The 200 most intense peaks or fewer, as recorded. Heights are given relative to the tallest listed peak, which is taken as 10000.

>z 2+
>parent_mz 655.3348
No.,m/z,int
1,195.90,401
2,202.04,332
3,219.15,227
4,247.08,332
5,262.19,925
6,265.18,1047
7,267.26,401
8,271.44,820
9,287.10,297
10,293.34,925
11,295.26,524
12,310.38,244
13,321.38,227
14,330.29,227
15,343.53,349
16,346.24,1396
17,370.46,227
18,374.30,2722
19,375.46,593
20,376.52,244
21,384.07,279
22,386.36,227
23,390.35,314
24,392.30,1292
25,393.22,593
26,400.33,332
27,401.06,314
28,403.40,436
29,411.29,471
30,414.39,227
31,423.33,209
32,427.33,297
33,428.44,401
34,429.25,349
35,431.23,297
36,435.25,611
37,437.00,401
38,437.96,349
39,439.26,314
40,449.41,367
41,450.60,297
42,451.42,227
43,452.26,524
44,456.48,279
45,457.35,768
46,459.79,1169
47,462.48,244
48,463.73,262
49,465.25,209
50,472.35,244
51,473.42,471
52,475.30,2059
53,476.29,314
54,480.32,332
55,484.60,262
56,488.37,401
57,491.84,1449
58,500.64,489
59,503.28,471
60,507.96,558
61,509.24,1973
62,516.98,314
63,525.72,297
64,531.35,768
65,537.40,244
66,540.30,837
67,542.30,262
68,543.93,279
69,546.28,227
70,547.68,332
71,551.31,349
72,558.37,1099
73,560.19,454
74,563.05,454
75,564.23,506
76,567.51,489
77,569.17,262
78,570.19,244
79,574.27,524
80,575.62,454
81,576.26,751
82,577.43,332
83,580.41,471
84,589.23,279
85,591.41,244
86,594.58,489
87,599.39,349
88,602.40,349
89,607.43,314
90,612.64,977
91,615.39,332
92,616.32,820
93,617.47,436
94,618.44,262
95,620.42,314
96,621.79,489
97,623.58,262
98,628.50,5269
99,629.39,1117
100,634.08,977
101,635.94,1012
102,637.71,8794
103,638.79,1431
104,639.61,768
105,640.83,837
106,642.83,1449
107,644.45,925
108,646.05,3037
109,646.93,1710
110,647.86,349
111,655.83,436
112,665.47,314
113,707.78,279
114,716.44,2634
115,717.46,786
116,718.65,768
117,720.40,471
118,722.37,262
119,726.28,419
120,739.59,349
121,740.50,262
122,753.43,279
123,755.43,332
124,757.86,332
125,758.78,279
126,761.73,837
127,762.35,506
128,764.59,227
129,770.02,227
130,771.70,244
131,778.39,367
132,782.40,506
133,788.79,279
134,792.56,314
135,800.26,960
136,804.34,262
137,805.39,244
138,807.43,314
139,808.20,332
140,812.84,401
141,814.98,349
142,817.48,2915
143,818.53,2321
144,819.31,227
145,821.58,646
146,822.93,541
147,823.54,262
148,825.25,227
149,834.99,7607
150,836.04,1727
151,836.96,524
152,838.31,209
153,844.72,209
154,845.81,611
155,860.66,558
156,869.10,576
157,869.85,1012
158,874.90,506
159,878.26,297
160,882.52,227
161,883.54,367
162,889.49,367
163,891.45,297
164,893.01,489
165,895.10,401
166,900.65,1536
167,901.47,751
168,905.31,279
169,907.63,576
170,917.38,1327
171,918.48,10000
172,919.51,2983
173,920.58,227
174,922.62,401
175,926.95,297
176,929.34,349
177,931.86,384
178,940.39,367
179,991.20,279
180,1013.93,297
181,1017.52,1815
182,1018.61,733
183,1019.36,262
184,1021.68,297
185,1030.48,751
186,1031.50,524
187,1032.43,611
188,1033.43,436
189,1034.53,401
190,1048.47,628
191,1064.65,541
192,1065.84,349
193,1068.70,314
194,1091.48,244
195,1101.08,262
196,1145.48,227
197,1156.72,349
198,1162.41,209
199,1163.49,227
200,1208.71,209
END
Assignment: EYVTTNNLLDK (prob. 99%)
Modified residues: none
Formula: C57H92N14O21
Monoisotopic mass: 1308.6561 Da
Error: -0.8 ppm
Matched intensity: 28%
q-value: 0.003
Ions assigned: y2 262.19, a2 265.18, b3-H2O 374.30, b3-H2O M+1 375.46, b3 392.30, y8++ 459.79, a4 465.25, b4-H2O 475.30, b4-H2O M+1 476.29, y4 488.37, y9++ 509.24, b5-H2O 576.26, b5-H2O M+1 577.43, y5 602.40, prec-H2O++ 646.05, y6 716.44, y6 M+1 717.46, b7-H2O 804.34, y7 817.48, b8-H2O 917.38, y8 918.48, y8 M+1 919.51, y9 1017.52, y9 M+1 1018.61

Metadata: The study covers Bathymodiolus thermophilus and Bathymodiolus azoricus. Sample conditions: material: gill tissue. Digest: trypsin. Fragment tolerance: 0.5 m/z.